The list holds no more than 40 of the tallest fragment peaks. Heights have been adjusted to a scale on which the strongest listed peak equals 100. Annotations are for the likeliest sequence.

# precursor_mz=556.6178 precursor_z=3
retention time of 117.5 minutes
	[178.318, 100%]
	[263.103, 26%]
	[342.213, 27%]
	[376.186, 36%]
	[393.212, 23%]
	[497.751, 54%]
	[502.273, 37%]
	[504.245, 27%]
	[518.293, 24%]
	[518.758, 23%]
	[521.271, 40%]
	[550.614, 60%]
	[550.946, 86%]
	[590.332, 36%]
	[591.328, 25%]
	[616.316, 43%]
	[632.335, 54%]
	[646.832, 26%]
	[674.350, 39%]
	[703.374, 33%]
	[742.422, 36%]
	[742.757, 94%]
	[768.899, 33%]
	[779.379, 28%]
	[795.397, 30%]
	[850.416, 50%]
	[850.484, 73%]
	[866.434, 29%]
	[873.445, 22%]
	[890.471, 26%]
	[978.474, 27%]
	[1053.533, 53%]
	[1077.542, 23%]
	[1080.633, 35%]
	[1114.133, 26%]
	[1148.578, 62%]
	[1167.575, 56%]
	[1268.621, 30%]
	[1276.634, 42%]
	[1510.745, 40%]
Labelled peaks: 518.293 y4, 632.335 y5, 795.397 y6, 866.434 y7, 497.751 y8++, 646.832 y11++, 703.374 y12++, 502.273 z4, 616.316 z5, 779.379 z6, 850.416 z7, 978.474 z8, 1077.542 z9, 1148.578 z10, 1276.634 z11, 768.899 z13++, 263.103 b2, 376.186 b3, 504.245 b4, 674.350 b6, 873.445 b8, 393.212 c3, 521.271 c4, 890.471 c8, 1053.533 c9, 1167.575 c10, 1268.621 c11, 1510.745 c13, 550.614 precursor-H2O+++, 550.946 precursor-NH3+++
Peptide matches:
* DFIQAVQAYNTEIR: very high
Monoisotopic mass: 1666.8315 Da
Mass error: +0.1 ppm
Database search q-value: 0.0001
Residues whose order the peaks leave open: E12-I13

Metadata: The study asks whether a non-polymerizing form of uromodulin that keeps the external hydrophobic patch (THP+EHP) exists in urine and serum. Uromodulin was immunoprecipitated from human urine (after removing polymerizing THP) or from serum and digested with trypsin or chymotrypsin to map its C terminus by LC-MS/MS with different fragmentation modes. Immunoprecipitation with anti-THP+EHP antibody; urea denaturation, TCEP reduction, chloroacetamide alkylation, PNGase F deglycosylation, trypsin/LysC or chymotrypsin digestion, C18 cleanup; Orbitrap Fusion Lumos (CID or EThcD) or Exploris 480 with FAIMS. Sample conditions: organism: Homo sapiens; method: Orbitrap Fusion Lumos, trypsin digest, EThcD. The enzyme used for digestion was trypsin. Fragmented using EThcD.